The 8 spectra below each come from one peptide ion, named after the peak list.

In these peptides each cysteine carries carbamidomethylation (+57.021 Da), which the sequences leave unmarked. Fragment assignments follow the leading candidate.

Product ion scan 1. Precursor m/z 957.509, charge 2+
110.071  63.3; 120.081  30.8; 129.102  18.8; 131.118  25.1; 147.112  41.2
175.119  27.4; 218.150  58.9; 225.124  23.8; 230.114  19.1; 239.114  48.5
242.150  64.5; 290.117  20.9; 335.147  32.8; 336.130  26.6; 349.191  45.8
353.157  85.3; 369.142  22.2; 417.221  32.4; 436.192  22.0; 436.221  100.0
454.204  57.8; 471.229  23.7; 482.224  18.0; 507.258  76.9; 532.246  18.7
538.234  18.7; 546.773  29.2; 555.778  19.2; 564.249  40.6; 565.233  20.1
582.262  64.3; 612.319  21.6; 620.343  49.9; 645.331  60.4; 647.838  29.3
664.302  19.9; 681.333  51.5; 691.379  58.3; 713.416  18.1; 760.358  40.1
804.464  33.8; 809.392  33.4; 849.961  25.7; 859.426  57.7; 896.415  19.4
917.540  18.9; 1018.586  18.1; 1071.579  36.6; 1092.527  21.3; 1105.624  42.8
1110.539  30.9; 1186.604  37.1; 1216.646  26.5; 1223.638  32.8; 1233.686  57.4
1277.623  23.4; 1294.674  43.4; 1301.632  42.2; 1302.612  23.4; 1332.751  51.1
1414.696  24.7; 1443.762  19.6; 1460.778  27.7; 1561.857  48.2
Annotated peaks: [(147.112, "y1"), (218.150, "y2"), (349.191, "y3"), (436.221, "y4"), (507.258, "y5"), (620.343, "y6"), (691.379, "y7"), (804.464, "y8"), (917.540, "y9"), (1018.586, "y10"), (1105.624, "y11"), (1233.686, "y12"), (1332.751, "y13"), (1561.857, "y15"), (849.961, "y16 2+"), (353.157, "b3"), (454.204, "b4"), (582.262, "b5"), (681.333, "b6"), (809.392, "b7"), (896.415, "b8"), (555.778, "b10 2+"), (1223.638, "b11"), (612.319, "b11 2+"), (1294.674, "b12"), (647.838, "b12 2+"), (129.102, "y1-H2O"), (1216.646, "y12-NH3"), (335.147, "b3-H2O"), (336.130, "b3-NH3"), (436.192, "b4-H2O"), (564.249, "b5-H2O"), (565.233, "b5-NH3"), (664.302, "b6-NH3"), (546.773, "b10-H2O 2+"), (1460.778, "b14-H2O"), (230.114, "TQ internal"), (239.114, "HT internal"), (290.117, "ASM internal"), (110.071, "H immonium")]
Peptide call: TNHTQVQSTLLALASMAK
Conf.: 0.99
PTMs: none
Calculated mass: 1913.0040 Da
Matched intensity: 68%
Source protein: Calponin-1 (CNN1, P51911)
Protein positions: 115-132
Species: Homo sapiens

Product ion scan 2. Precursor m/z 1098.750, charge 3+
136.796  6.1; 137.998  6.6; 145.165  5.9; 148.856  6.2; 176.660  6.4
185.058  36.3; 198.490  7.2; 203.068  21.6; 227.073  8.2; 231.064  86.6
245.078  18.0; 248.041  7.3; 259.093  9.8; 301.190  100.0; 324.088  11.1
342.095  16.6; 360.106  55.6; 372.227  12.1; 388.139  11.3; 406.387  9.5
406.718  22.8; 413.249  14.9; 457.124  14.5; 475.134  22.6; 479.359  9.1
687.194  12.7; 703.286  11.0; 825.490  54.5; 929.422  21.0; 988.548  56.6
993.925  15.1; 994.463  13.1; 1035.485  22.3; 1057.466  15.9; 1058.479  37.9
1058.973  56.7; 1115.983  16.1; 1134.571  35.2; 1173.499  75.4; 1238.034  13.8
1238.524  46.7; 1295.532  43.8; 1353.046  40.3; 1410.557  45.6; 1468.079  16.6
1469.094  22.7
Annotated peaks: [(301.190, "y3"), (372.227, "y4"), (825.490, "y8"), (413.249, "y8 2+"), (929.422, "y16 2+"), (1115.983, "y19 2+"), (1173.499, "y20 2+"), (1295.532, "y22 2+"), (1353.046, "y23 2+"), (1410.557, "y24 2+"), (1468.079, "y25 2+"), (231.064, "b2"), (360.106, "b3"), (475.134, "b4"), (342.095, "b3-H2O"), (457.124, "b4-H2O"), (203.068, "a2"), (245.078, "DE internal"), (259.093, "EE internal"), (388.139, "EEE internal")]
Peptide call: DDEDDDDEDDEEEEEEEEEEPVKEAPGK
Conf.: 0.90
PTMs: none
Calculated mass: 3293.2023 Da
Matched intensity: 58%
Source protein: Nucleolin (NCL, P19338)
Protein positions: 252-279
Species: Homo sapiens

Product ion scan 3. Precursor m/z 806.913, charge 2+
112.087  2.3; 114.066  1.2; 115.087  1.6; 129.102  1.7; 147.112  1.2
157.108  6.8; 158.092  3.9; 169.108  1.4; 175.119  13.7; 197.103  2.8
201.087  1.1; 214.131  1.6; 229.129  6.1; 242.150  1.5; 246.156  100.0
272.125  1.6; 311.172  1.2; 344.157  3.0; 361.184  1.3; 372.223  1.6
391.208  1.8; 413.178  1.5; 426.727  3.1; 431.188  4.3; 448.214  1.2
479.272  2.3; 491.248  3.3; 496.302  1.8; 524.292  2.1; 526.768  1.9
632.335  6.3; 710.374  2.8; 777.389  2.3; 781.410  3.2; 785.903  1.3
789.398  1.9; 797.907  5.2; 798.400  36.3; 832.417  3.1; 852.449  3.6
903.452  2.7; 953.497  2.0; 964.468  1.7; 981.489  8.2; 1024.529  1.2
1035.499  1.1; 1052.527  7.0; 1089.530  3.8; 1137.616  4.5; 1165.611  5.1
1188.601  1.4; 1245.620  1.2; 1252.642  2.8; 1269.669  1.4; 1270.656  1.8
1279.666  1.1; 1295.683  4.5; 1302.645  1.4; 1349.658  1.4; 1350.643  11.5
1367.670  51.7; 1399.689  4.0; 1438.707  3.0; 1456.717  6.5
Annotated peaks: [(175.119, "y1"), (246.156, "y2"), (361.184, "y3"), (448.214, "y4"), (632.335, "y6"), (832.417, "y8"), (903.452, "y9"), (1089.530, "y10"), (1188.601, "y11"), (1245.620, "y12"), (1302.645, "y13"), (1399.689, "y14"), (1456.717, "y15"), (214.131, "b2"), (524.292, "b6"), (710.374, "b7"), (781.410, "b8"), (391.208, "b8 2+"), (852.449, "b9"), (426.727, "b9 2+"), (981.489, "b10"), (491.248, "b10 2+"), (1052.527, "b11"), (526.768, "b11 2+"), (1165.611, "b12"), (1252.642, "b13"), (1367.670, "b14"), (1438.707, "b15"), (157.108, "y1-H2O"), (158.092, "y1-NH3"), (229.129, "y2-NH3"), (344.157, "y3-NH3"), (431.188, "y4-NH3"), (197.103, "b2-NH3"), (964.468, "b10-NH3"), (1035.499, "b11-NH3"), (1349.658, "b14-H2O"), (1350.643, "b14-NH3"), (496.302, "a6"), (953.497, "a10"), (1024.529, "a11"), (1137.616, "a12"), (797.907, "p-H2O 2+"), (798.400, "p-NH3 2+"), (201.087, "AE internal"), (272.125, "AAE internal"), (311.172, "PGGV internal"), (112.087, "R-NH3 immonium")]
Peptide call: RGPGGVWAAEAISDAR
Conf.: 0.99
PTMs: none
Calculated mass: 1611.8118 Da
Matched intensity: 92%

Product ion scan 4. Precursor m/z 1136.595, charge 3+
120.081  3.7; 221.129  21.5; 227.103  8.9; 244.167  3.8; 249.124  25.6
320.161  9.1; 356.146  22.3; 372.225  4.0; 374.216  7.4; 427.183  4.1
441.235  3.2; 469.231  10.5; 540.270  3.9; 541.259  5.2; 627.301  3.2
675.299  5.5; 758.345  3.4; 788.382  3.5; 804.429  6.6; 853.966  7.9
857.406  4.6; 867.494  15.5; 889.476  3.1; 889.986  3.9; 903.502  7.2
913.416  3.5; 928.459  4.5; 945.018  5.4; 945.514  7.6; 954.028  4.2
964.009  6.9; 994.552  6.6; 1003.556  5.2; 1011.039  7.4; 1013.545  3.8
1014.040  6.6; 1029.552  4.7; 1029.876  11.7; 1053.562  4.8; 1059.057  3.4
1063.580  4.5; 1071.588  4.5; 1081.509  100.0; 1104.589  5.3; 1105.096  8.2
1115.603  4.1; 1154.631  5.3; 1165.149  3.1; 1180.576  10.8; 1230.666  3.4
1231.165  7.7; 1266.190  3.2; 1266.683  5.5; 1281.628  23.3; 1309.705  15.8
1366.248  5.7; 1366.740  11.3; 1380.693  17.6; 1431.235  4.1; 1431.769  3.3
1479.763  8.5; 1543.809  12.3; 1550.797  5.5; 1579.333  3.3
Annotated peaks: [(374.216, "y3"), (913.416, "y7"), (1081.509, "y9"), (541.259, "y9 2+"), (1180.576, "y10"), (1281.628, "y11"), (1380.693, "y12"), (1479.763, "y13"), (1550.797, "y14"), (1063.580, "y19-H2O 2+"), (1230.666, "y22-NH3 2+"), (120.081, "F immonium"), (1231.165, "y22-NH3 2+ isotope")]
Peptide call: [Acetyl]-KMKETAEAYLGKKVTHAVVTVPAYFNDAQR
Conf.: 0.85
PTMs: acetylation on the N-terminus
Calculated mass: 3406.7707 Da
Matched intensity: 36%
Source protein: Endoplasmic reticulum chaperone BiP (HSPA5, P11021)
Protein positions: 152-181
Species: Homo sapiens

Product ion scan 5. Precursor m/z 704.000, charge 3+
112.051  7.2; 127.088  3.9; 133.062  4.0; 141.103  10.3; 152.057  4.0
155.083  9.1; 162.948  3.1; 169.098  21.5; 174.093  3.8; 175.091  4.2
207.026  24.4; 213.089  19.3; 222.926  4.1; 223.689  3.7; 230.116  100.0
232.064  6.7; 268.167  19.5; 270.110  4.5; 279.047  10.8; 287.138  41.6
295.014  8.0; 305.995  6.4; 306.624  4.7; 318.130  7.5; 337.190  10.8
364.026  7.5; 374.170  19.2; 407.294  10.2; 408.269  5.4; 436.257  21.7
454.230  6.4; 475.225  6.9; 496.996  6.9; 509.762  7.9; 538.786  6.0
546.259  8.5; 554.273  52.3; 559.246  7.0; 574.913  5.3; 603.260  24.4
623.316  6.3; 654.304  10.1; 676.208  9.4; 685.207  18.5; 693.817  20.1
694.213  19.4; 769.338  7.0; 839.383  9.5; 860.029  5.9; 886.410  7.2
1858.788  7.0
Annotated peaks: [(133.062, "y1"), (230.116, "y2"), (287.138, "y3"), (374.170, "y4"), (475.225, "y5"), (546.259, "y6"), (169.098, "b2"), (337.190, "b4"), (436.257, "b5"), (213.089, "y2-NH3"), (270.110, "y3-NH3"), (141.103, "a2"), (268.167, "PAV internal"), (454.230, "PAVGE internal")]
Peptide call: PAPAVGEAEDKENQQATSGPN
Conf.: 0.90
PTMs: none
Calculated mass: 2108.9611 Da
Matched intensity: 45%
Source protein: Y-box-binding protein 3 (YBX3, P16989)
Protein positions: 301-321
Species: Homo sapiens

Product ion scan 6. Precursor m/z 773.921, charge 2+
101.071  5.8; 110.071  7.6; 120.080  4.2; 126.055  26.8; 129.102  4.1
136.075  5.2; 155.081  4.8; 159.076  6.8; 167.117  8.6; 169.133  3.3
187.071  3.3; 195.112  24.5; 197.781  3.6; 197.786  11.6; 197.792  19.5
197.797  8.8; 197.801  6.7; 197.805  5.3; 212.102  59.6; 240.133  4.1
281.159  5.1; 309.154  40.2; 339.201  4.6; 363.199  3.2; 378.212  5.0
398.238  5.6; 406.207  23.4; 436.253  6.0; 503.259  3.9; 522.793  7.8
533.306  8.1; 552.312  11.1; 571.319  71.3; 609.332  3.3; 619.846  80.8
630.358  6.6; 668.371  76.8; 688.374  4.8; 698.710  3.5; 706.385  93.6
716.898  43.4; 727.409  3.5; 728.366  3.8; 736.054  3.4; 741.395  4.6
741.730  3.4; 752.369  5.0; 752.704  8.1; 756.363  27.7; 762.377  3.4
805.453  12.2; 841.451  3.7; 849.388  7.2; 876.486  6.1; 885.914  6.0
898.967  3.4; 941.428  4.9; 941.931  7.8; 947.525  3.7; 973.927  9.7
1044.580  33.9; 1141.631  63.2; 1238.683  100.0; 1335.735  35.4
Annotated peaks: [(398.238, "y4"), (552.312, "y6"), (609.332, "y7"), (706.385, "y8"), (805.453, "y9"), (876.486, "y10"), (947.525, "y11"), (1044.580, "y12"), (522.793, "y12 2+"), (1141.631, "y13"), (571.319, "y13 2+"), (1238.683, "y14"), (619.846, "y14 2+"), (1335.735, "y15"), (668.371, "y15 2+"), (716.898, "y16 2+"), (212.102, "b3"), (309.154, "b4"), (406.207, "b5"), (503.259, "b6"), (841.451, "b10"), (129.102, "y1-H2O"), (281.159, "a4"), (378.212, "a5"), (155.081, "GP internal"), (167.117, "PP-CO internal"), (195.112, "PP internal"), (240.133, "PAA internal"), (339.201, "PAAV internal"), (363.199, "PPPA internal"), (436.253, "PPAAV internal"), (533.306, "PPPAAV internal")]
Peptide call: GGPPPPPAAVPGPGPGPK
Conf.: 0.99
PTMs: none
Calculated mass: 1545.8304 Da
Matched intensity: 78%
Source protein: Splicing factor, proline- and glutamine-rich (SFPQ, P23246)
Protein positions: 182-199
Species: Homo sapiens

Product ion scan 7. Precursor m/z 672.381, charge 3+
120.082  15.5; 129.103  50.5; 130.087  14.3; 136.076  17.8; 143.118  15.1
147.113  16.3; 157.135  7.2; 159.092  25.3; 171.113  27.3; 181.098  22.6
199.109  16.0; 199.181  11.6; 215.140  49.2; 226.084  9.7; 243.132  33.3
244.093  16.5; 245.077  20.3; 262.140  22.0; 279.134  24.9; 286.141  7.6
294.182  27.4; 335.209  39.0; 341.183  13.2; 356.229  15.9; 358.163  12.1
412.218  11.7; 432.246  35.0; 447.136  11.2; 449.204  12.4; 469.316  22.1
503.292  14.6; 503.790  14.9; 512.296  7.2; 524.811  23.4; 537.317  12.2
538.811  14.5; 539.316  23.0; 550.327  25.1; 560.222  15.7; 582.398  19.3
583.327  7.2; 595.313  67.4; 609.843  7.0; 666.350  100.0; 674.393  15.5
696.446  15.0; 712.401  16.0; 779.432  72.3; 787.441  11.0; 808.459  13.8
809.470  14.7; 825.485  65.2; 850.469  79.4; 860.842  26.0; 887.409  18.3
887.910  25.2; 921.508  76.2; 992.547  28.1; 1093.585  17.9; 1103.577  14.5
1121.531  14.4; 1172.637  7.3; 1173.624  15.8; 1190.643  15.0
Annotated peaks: [(147.113, "y1"), (262.140, "y2"), (432.246, "y4"), (595.313, "y5"), (666.350, "y6"), (779.432, "y7"), (850.469, "y8"), (921.508, "y9"), (992.547, "y10"), (1093.585, "y11"), (1190.643, "y12"), (696.446, "b6"), (825.485, "b7"), (512.296, "b9 2+"), (583.327, "b11 2+"), (129.103, "y1-H2O"), (130.087, "y1-NH3"), (1172.637, "y12-H2O"), (1173.624, "y12-NH3"), (808.459, "b7-NH3"), (503.292, "b9-H2O 2+"), (503.790, "b9-NH3 2+"), (538.811, "b10-H2O 2+"), (609.843, "b12-H2O 2+"), (143.118, "GL-CO internal"), (171.113, "GL internal"), (181.098, "PT-H2O internal"), (199.109, "PT internal"), (245.077, "N[Deamidated]E internal"), (286.141, "GLD internal"), (341.183, "PTAA internal"), (358.163, "IN[Deamidated]E internal"), (412.218, "PTAAA internal"), (449.204, "YGLD internal"), (136.076, "Y immonium")]
Peptide call: VLRVIN[Deamidated]EPTAAALAYGLDK
Conf.: 0.90
Next best: VLR[Deamidated]VINEPTAAALAYGLDK, 0.10
The site of the modification is ambiguous.
PTMs: deamidation on N6
Calculated mass: 2014.1099 Da
Matched intensity: 62%
Source protein: Stress-70 protein, mitochondrial (HSPA9, P38646)
Protein positions: 216-234
Species: Homo sapiens

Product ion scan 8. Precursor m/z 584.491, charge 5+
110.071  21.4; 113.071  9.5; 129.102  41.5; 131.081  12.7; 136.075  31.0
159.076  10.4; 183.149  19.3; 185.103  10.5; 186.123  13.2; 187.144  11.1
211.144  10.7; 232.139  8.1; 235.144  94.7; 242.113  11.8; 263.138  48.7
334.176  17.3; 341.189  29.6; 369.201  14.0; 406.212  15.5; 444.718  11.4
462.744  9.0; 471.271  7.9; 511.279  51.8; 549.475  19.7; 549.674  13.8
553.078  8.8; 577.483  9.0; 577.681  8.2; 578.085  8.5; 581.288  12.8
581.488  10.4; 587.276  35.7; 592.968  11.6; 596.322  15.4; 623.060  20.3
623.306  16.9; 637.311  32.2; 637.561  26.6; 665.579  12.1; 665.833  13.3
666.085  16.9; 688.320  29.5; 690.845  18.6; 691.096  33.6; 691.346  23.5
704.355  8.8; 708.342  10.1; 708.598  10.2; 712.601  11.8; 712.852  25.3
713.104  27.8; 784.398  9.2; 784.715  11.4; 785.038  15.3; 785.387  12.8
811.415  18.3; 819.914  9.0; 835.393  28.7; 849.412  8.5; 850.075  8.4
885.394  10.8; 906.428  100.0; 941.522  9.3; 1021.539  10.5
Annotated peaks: [(232.139, "y2"), (369.201, "y3"), (185.103, "y3 2+"), (596.322, "y6"), (811.415, "y8"), (406.212, "y8 2+"), (1021.539, "y10"), (511.279, "y10 2+"), (341.189, "y10 3+"), (784.715, "y22 3+"), (849.412, "y24 3+"), (159.076, "b2"), (885.394, "b17 2+"), (242.113, "b3-H2O"), (131.081, "a2"), (110.071, "H immonium"), (136.075, "Y immonium")]
Peptide call: ASTIGHYDIN[Deamidated]AHACVTGKPISQGGIHGR
Conf.: 0.85
PTMs: deamidation on N10
Calculated mass: 2917.4253 Da
Matched intensity: 23%

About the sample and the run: organism=Homo sapiens. Peptide fragmentation: HCD.